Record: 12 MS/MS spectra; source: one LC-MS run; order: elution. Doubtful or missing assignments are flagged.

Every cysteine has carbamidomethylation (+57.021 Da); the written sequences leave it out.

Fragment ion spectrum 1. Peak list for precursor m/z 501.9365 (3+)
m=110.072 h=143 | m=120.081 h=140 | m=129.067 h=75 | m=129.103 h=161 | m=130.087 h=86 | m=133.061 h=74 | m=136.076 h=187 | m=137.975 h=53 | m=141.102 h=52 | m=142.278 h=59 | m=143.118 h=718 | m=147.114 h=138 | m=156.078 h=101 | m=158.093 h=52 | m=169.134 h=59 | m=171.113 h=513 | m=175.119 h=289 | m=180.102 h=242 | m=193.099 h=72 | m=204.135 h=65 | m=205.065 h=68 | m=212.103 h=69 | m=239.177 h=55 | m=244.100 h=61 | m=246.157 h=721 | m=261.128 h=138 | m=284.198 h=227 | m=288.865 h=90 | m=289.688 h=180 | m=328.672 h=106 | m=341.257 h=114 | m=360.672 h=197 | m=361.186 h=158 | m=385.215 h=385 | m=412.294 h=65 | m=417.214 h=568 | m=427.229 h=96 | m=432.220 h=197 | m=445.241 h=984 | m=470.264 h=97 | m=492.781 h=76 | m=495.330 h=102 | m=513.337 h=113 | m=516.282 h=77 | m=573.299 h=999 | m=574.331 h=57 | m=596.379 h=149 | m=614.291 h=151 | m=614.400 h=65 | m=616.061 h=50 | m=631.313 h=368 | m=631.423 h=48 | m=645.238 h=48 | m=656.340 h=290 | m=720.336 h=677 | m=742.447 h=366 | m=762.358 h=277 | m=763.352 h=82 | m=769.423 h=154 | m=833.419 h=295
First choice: K[Methyl]VVATTQMQAADAR [90%]
Formula: C62H110N20O21S
Precursor mass error: +0.1 ppm
Species: Homo sapiens
Measured neutral mass: 1502.788 Da
Residues the ladder does not order: K1-V3, T6-Q7, Q9-A10
Peak assignments:
- 158.093: y1-NH3
- 175.119: y1
- 246.157: y2
- 341.257: b3
- 361.186: y3
- 412.294: b4
- 432.220: y4
- 495.330: b5-H2O
- 513.337: b5
- 596.379: b6-H2O
- 614.291: y6-NH3
- 631.313: y6
- 656.340: b13-H2O²⁺
- 742.447: b7
- 762.358: y7

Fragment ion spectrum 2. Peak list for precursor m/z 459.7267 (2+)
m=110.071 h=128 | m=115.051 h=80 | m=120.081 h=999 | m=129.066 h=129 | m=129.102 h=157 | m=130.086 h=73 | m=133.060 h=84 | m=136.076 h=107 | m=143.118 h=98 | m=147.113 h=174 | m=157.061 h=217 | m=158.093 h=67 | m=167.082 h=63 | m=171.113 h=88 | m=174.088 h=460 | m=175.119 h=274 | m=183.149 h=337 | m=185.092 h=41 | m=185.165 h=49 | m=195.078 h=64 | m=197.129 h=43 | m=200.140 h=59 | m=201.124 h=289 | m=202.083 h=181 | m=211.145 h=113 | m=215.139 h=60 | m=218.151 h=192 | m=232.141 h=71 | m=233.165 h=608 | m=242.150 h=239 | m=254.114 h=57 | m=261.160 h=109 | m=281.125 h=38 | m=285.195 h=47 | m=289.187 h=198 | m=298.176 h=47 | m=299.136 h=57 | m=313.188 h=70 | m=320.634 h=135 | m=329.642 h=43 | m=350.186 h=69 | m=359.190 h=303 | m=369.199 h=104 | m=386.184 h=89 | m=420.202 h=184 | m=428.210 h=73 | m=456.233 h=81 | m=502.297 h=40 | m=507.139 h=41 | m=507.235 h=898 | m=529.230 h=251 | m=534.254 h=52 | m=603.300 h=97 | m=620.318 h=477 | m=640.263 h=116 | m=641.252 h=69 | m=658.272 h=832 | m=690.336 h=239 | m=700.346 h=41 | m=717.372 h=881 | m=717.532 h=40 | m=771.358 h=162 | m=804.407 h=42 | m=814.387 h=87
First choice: NSPLSGGMR [99%]
Formula: C36H63N13O13S
Precursor mass error: -0.1 ppm
Species: Homo sapiens
Measured neutral mass: 917.439 Da
Residues the ladder does not order: G6-M8
Peak assignments:
- 158.093: y1-NH3
- 174.088: a2
- 175.119: y1
- 202.083: b2
- 281.125: b3-H2O
- 298.176: int(SPL)
- 299.136: b3
- 350.186: y7-H2O²⁺
- 359.190: y7²⁺
- 420.202: y4
- 507.235: y5
- 620.318: y6
- 700.346: y7-NH3
- 717.372: y7
- 804.407: y8

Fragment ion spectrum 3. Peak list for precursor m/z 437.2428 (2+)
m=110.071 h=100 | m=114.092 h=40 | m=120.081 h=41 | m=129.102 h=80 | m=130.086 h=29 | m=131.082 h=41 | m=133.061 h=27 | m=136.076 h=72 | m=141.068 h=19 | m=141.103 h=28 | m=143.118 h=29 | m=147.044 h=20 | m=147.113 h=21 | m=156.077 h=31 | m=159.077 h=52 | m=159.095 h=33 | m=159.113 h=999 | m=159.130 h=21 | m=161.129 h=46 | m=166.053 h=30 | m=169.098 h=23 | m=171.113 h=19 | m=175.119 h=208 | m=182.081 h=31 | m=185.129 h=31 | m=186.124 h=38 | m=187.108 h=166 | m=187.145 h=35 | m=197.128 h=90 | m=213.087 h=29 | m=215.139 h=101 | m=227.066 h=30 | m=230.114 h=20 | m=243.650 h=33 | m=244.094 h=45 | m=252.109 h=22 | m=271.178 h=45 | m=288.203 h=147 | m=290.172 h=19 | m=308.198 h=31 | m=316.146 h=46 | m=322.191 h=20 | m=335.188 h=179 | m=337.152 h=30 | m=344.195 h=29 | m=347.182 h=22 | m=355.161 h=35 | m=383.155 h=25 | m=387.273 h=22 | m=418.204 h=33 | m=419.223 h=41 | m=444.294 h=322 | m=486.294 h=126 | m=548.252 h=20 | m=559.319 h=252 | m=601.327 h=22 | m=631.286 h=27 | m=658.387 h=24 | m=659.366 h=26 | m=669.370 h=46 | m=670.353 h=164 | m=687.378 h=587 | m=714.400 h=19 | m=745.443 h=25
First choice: SVQDGVLR [99%]
Formula: C36H64N12O13
Precursor mass error: -0.6 ppm
Species: Homo sapiens
Measured neutral mass: 872.471 Da
Residues the ladder does not order: S1-V2
Peak assignments:
- 159.113: a2
- 169.098: b2-H2O
- 175.119: y1
- 187.108: b2
- 244.094: int(QD)
- 271.178: y2-NH3
- 288.203: y2
- 335.188: y6-H2O²⁺
- 344.195: y6²⁺
- 387.273: y3
- 444.294: y4
- 559.319: y5
- 669.370: y6-H2O
- 670.353: y6-NH3
- 687.378: y6

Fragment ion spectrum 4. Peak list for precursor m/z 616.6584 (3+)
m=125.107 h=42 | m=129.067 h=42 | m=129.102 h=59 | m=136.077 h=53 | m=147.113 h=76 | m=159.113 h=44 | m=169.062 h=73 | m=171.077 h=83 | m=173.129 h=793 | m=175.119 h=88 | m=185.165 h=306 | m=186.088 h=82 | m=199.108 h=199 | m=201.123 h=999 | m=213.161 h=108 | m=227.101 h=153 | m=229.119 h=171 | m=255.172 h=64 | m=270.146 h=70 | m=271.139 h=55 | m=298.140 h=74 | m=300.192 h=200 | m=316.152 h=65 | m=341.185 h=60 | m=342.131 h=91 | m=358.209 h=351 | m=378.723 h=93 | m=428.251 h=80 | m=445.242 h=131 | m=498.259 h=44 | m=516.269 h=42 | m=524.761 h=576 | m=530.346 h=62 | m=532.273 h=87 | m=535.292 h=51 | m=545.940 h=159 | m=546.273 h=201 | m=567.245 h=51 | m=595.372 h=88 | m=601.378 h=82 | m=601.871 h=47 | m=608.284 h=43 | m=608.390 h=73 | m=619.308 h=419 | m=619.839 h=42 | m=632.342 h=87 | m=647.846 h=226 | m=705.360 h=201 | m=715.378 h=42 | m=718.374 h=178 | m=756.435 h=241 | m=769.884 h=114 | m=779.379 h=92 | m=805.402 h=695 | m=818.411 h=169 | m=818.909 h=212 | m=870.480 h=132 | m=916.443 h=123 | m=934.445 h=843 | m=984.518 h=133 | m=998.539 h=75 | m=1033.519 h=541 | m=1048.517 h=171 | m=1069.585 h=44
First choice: VIPEDGPAAQNPENVK[Methyl]R [80%] / VIPEDGPAAQNPE[Methyl]NVKR [10%]
The fragments leave the site open.
Species: Homo sapiens
Measured neutral mass: 1846.953 Da
Peak assignments, assuming the first:
- 175.119: y1
- 185.165: a2
- 213.161: b2
- 378.723: y6²⁺
- 530.346: y4
- 535.292: y9²⁺
- 545.940: y15³⁺
- 546.273: y15³⁺ 13C
- 647.846: y12²⁺
- 705.360: y13²⁺
- 756.435: y6
- 769.884: y14²⁺
- 818.411: y15²⁺
- 818.909: y15²⁺ 13C
- 870.480: y7
- 998.539: y8
- 1069.585: y9

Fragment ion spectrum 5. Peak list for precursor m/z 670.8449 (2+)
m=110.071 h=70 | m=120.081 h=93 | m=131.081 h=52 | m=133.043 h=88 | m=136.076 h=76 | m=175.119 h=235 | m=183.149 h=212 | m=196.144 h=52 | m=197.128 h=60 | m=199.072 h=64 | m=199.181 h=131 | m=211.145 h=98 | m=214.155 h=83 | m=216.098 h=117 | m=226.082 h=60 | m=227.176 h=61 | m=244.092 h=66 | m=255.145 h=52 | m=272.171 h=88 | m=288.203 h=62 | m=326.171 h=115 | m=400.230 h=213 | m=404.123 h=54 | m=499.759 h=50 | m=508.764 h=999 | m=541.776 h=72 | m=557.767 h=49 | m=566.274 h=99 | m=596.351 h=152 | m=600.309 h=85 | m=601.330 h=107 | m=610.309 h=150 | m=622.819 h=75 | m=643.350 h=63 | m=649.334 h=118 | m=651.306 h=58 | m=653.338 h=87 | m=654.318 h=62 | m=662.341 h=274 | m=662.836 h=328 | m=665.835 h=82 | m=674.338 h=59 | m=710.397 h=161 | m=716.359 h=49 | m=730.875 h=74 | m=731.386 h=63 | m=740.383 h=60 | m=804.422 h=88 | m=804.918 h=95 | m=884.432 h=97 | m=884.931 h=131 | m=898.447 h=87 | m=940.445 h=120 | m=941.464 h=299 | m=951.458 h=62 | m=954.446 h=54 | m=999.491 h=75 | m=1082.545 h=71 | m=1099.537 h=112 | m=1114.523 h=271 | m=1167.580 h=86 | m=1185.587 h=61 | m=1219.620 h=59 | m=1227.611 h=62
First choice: QLGTPQDSPELR [85%]
Formula: C56H93N17O21
Precursor mass error: +1.5 ppm
Species: Homo sapiens
Measured neutral mass: 1339.675 Da
Residues the ladder does not order: Q1-L2, G3-T4, P5-Q6, S8-E10
Peak assignments:
- 175.119: y1
- 214.155: a2
- 288.203: y2
- 601.330: y5
- 716.359: y6
- 941.464: y8
- 1099.537: y10

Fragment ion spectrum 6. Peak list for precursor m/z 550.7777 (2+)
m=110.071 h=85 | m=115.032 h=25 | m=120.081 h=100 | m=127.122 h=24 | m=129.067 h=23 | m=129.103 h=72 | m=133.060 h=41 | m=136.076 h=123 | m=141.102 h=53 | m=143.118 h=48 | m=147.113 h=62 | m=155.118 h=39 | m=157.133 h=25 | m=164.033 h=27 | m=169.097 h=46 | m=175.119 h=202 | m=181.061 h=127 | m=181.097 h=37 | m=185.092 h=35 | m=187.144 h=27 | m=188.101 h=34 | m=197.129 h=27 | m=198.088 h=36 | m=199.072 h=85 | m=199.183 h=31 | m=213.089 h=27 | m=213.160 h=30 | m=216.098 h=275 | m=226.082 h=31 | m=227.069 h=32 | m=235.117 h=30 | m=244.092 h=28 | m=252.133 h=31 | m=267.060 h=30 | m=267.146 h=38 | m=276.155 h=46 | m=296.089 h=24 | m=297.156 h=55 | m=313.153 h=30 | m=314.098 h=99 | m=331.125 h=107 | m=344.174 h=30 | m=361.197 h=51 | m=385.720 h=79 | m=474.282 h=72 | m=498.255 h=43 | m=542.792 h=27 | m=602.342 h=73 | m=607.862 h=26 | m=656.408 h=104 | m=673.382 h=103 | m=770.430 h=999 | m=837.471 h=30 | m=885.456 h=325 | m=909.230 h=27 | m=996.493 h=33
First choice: SQDPAQIWR [99%]
Formula: C48H73N15O15
Precursor mass error: -0.2 ppm
Species: Homo sapiens
Measured neutral mass: 1099.541 Da
Residues the ladder does not order: S1-Q2
Peak assignments:
- 141.102: int(PA-CO)
- 169.097: int(PA)
- 175.119: y1
- 185.092: int(DP-CO)
- 188.101: a2
- 198.088: b2-H2O
- 199.072: b2-NH3
- 213.089: int(DP)
- 216.098: b2
- 244.092: int(QD)
- 297.156: int(PAQ)
- 314.098: b3-NH3
- 331.125: b3
- 344.174: y2-NH3
- 361.197: y2
- 385.720: y6²⁺
- 474.282: y3
- 498.255: y8-H2O²⁺
- 602.342: y4
- 673.382: y5
- 770.430: y6
- 885.456: y7
- 996.493: y8-NH3

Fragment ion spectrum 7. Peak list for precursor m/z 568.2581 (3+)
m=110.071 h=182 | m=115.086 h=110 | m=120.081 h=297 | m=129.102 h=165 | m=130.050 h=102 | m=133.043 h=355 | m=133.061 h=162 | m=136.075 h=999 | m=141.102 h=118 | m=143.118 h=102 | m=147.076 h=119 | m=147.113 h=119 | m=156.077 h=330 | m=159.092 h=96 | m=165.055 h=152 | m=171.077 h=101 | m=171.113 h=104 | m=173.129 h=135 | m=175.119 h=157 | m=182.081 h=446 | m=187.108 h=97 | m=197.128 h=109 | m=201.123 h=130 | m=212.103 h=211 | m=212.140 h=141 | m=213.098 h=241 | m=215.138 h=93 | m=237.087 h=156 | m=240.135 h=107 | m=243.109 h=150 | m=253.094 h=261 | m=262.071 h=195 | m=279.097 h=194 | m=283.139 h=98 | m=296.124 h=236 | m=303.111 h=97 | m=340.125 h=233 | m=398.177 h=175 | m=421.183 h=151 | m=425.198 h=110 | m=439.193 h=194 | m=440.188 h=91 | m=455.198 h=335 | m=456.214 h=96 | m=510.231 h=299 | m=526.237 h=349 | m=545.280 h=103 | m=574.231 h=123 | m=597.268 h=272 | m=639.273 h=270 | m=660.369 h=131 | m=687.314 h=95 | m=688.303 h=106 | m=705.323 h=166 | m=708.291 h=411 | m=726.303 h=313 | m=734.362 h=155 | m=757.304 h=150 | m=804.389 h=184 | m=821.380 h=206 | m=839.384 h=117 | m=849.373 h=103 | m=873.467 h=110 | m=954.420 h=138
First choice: EGGQYGLVAACAAGGQGH [99%]
Formula: C70H107N23O25S
Precursor mass error: -0.3 ppm
Species: Homo sapiens
Measured neutral mass: 1701.752 Da
Residues the ladder does not order: E1-L7, G15-Q16
Peak assignments:
- 110.071: Imm-H
- 133.043: Imm-C(cam)
- 136.075: Imm-Y
- 156.077: y1
- 213.098: y2
- 243.109: int(GGQ)
- 303.111: int(AAC)
- 398.177: y4
- 455.198: y5
- 526.237: y6
- 574.231: b6-H2O
- 597.268: y7
- 687.314: b7-H2O
- 705.323: b7
- 757.304: y8
- 804.389: b8

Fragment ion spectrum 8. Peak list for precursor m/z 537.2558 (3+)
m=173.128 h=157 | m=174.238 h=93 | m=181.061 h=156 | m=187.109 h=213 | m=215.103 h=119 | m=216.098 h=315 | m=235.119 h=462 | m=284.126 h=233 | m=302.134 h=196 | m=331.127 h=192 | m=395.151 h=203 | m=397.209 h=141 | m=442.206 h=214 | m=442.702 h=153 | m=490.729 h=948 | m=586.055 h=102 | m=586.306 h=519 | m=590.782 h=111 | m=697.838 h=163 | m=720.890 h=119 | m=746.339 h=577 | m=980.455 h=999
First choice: SQDVSIPHCPAGWR [99%]
Formula: C69H104N22O21S
Precursor mass error: -0.7 ppm
Species: Homo sapiens
Measured neutral mass: 1608.746 Da
Residues the ladder does not order: S1-Q2, S5-I6, P10-R14
Peak assignments:
- 187.109: int(VS)
- 215.103: int(DV)
- 216.098: b2
- 235.119: int(PH)
- 284.126: int(DVS-H2O)
- 302.134: int(DVS)
- 331.127: b3
- 395.151: int(PHC)
- 442.206: y7²⁺
- 490.729: y8²⁺
- 586.306: y5
- 590.782: y10²⁺
- 697.838: y12²⁺
- 746.339: y6
- 980.455: y8

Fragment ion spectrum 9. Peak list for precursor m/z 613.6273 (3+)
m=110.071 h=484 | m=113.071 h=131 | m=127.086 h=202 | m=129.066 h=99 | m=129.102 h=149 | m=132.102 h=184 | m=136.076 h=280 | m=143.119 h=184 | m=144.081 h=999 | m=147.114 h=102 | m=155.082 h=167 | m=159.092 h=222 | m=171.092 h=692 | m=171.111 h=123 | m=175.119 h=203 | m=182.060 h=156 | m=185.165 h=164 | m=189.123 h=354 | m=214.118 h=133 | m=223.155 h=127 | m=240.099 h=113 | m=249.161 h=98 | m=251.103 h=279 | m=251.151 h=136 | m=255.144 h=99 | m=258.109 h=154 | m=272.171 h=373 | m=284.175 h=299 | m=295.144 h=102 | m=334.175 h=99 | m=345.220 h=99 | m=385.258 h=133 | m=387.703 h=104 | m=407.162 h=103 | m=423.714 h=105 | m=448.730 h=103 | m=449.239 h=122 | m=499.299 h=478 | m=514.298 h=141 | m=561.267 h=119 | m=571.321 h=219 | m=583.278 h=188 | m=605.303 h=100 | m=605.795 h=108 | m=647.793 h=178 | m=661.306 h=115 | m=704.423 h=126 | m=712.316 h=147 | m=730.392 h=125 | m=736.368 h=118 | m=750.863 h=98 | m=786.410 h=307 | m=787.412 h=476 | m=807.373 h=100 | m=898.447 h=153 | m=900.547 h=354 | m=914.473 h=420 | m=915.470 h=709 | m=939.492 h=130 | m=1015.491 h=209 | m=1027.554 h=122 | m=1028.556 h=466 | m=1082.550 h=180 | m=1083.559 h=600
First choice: HIDSAHLYNNEEQVGL [90%]
Formula: C79H119N23O28
Precursor mass error: +0.3 ppm
Measured neutral mass: 1837.860 Da
Residues the ladder does not order: H1-I2, D3-H6, Y8-N10, Q13-V14
Peak assignments:
- 110.071: Imm-H
- 132.102: y1
- 136.076: Imm-Y
- 189.123: y2
- 223.155: a2
- 251.151: b2
- 387.703: b7²⁺
- 583.278: b10²⁺
- 647.793: b11²⁺
- 661.306: b6
- 712.316: b12²⁺

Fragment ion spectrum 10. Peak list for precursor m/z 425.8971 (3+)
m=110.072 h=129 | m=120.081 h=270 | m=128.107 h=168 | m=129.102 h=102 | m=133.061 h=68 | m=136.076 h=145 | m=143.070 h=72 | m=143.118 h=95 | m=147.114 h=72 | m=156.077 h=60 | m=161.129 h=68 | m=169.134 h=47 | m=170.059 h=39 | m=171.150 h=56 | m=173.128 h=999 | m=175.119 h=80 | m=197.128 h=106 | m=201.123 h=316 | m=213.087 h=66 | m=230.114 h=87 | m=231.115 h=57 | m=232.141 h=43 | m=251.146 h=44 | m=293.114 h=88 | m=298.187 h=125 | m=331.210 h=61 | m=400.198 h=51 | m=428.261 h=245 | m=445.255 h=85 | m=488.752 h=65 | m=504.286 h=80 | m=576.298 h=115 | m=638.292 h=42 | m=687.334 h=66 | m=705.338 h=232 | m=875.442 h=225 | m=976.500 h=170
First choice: unknown
Measured neutral mass: 1274.669 Da

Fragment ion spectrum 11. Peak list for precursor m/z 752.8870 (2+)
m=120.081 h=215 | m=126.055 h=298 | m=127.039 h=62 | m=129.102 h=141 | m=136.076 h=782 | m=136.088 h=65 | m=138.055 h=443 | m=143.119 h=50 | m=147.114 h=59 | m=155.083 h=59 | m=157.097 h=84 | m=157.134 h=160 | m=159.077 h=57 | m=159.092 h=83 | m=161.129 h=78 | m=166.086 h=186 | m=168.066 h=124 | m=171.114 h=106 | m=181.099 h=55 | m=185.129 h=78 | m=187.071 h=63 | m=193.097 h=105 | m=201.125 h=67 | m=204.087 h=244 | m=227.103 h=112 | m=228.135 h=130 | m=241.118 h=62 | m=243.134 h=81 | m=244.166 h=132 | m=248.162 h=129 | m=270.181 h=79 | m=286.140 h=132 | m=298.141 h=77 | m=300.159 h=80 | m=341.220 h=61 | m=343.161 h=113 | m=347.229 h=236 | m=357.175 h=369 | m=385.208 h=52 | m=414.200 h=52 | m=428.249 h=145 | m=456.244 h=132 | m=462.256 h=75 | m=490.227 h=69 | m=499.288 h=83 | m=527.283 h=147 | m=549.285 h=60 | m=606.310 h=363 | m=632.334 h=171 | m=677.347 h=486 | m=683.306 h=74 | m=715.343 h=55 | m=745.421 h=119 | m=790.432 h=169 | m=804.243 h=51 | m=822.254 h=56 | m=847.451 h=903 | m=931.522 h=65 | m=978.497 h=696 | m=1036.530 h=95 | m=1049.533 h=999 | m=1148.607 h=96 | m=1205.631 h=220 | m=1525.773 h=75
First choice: not identified
Measured neutral mass: 1503.759 Da

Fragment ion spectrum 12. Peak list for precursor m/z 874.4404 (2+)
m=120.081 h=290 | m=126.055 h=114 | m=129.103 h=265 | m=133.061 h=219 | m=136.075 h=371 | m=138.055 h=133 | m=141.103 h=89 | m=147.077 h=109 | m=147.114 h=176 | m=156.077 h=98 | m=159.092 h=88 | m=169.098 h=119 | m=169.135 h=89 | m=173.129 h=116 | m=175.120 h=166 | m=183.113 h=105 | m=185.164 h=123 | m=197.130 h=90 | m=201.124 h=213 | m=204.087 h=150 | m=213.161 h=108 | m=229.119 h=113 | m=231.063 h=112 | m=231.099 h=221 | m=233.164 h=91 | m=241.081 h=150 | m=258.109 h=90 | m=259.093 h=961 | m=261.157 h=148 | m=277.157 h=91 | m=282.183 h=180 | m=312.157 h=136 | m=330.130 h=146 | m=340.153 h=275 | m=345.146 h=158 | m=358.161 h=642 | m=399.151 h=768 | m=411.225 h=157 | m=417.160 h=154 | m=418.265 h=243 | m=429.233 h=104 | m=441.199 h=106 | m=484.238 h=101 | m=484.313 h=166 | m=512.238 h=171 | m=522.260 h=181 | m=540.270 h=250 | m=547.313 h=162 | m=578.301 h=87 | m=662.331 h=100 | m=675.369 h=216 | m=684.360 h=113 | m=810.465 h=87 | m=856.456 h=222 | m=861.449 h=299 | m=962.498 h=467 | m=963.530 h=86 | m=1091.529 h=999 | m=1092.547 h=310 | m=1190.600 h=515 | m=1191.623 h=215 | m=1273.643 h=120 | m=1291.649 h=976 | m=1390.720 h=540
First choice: no reliable match
Measured neutral mass: 1746.866 Da

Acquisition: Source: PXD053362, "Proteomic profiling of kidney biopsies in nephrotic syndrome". The sample is from Homo sapiens. Kidney biopsies from children and adults with idiopathic nephrotic syndrome, classified as minimal change disease or focal segmental glomerulosclerosis across three age groups, were laser-microdissected into glomeruli and tubulointerstitium and analysed by label-free proteomics. The aim was to find proteomic patterns related to histological pattern and age. Recorded for this sample: material: laser-microdissected kidney biopsy tissue (FFPE); clinical group: idiopathic nephrotic syndrome. Protease: trypsin. Instrument and fragmentation method: Orbitrap Exploris 480, HCD.